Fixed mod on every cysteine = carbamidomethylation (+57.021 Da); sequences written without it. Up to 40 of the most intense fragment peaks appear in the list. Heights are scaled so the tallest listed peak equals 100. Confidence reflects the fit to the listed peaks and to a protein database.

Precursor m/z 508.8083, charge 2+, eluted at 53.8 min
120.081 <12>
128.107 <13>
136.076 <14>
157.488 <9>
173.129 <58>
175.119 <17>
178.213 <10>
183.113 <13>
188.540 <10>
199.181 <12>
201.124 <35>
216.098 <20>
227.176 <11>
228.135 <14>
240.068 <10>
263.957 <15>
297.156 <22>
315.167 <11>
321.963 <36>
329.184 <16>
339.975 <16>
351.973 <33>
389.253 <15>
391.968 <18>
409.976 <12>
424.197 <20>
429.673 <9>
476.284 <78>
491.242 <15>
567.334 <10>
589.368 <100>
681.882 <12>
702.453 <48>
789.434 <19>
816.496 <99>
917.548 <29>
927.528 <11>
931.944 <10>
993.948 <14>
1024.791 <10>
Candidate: VTNLISTLR, very high, 99%
Modified residues: none
Calculated monoisotopic mass: 1015.6026 Da
Precursor error: -0.5 ppm
Intensity explained: 64%
From protein: DNA2/NAM7 helicase, putative (PBANKA_1208600, A0A509AQH2)
Residues whose order the peaks leave open: T7-L8
Fragment annotation: 175.119 -> y1+, 389.253 -> y3+, 476.284 -> y4+, 589.368 -> y5+, 702.453 -> y6+, 816.496 -> y7+, 917.548 -> y8+, 201.124 -> b2+, 315.167 -> b3+, 183.113 -> b2-H2O+, 297.156 -> b3-H2O+, 173.129 -> a2+, 199.181 -> int(LI-CO), 216.098 -> int(TN), 227.176 -> int(LI), 228.135 -> int(NL), 329.184 -> int(TNL)

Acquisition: The origin of the sample is Plasmodium berghei ANKA. Cleavage enzyme: trypsin. The mass spectrometer used for acquisition was Orbitrap Fusion Lumos.